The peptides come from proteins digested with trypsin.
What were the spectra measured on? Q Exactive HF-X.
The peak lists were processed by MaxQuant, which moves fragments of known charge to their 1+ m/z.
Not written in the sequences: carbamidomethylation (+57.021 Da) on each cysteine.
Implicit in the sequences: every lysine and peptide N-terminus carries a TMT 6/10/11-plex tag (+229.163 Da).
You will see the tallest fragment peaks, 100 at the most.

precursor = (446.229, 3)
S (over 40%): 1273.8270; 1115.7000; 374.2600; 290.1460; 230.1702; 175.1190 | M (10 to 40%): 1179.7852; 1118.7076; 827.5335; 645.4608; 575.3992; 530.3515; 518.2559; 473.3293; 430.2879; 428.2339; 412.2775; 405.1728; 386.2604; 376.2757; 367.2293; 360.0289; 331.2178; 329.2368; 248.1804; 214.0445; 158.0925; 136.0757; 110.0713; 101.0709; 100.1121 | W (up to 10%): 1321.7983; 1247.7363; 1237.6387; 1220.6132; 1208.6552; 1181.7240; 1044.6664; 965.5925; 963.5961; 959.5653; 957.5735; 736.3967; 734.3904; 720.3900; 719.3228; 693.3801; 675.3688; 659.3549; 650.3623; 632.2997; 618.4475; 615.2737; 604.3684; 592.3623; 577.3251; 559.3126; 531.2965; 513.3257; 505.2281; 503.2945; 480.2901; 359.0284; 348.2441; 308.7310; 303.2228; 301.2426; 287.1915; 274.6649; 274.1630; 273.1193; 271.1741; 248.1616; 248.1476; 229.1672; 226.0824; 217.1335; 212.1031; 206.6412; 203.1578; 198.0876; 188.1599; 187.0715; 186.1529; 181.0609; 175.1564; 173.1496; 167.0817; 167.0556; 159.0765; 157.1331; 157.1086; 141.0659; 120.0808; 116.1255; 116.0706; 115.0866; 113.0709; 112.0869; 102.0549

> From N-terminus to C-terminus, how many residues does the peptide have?
Number of residues: 9.

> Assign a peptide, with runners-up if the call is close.
VTM[+15.9949]QNLN[+0.9840]DR
Match probability: 0.99

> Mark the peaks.
101.0709: imm Q | 112.0869: imm R-NH3 | 157.1086: y1-H2O | 158.0925: y1-NH3 | 175.1190: y1 | 230.1702: tag ion | 273.1193: y2-NH3 | 290.1460: y2 | 301.2426: a1 | 329.2368: b1 | 405.1728: y3 | 412.2775: b2-H2O | 430.2879: b2 | 513.3257: b3-CH4SO | 518.2559: y4 | 559.3126: b3-H2O | 577.3251: b3 | 615.2737: y5-NH3 | 632.2997: y5

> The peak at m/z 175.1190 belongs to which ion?
The peak at m/z 175.1190 is the ion y1, which here means the last residue (R), charge 1+.

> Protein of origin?
Keratin, type I cytoskeletal 25 (KRT25, Q7Z3Z0), residues 81 to 89; it is shared, with other genes numbering 6.

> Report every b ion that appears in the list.
b1, b2 and b3.